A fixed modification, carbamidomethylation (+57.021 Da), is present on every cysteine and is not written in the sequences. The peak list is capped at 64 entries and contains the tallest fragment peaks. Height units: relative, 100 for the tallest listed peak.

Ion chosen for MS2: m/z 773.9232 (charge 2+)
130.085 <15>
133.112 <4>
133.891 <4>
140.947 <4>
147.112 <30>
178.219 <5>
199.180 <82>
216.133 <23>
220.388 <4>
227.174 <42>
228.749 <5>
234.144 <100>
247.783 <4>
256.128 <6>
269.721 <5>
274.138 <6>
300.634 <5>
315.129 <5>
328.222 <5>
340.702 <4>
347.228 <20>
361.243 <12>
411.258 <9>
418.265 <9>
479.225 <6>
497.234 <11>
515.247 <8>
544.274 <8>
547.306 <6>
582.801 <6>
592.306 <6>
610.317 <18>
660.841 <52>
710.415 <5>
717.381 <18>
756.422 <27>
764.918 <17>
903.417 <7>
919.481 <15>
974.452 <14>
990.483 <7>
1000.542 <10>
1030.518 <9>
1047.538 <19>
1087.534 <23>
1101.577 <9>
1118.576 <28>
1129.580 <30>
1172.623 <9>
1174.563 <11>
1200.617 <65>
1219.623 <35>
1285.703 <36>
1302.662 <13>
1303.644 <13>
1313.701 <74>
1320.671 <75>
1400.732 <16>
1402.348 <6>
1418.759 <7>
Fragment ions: {"y1 +K": 147.112, "y2 +S": 234.144, "y3 +I": 347.228, "y4 +A": 418.265, "y5 +E": 547.306, "y8 +SRE": 919.481, "y9 +Q": 1047.538, "y10 +A": 1118.576, "y11 +T": 1219.623, "y11++": 610.317, "y12 +T": 1320.671, "y12++": 660.841, "y13++ +I": 717.381, "b2 +LI": 227.174, "b3 +T": 328.222, "b9": 1000.542, "b10 +E": 1129.580, "b11 +A": 1200.617, "b12 +I": 1313.701, "b13 +S": 1400.732, "y1-NH3": 130.085, "y2-H2O": 216.133, "y9-NH3": 1030.518, "y12-H2O": 1302.662, "y12-NH3": 1303.644, "b4-H2O": 411.258, "a2": 199.180, "a11": 1172.623, "a12": 1285.703, "precursor-H2O++": 764.918, "TTA-H2O internal": 256.128, "TTA internal": 274.138}
Peptide: LITTAQSREEAISK
Probability correct: 99%
Modified residues: none; Mass error: -2.8 ppm; Explained intensity: 80%; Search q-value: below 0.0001; Protein match: Biotin carboxylase (Fjoh_0644, A5FM87); Residues: 387-400; Organism: Flavobacterium johnsoniae; Residues whose order the peaks leave open: S7-E9

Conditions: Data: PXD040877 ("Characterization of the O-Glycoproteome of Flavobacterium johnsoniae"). The biological material was derived from Flavobacterium johnsoniae UW101. The sample: strain: UW101; extract: SDS-PAGE gel bands, trypsin digest. Enzyme used for proteolysis: trypsin. Run on Orbitrap Fusion Lumos.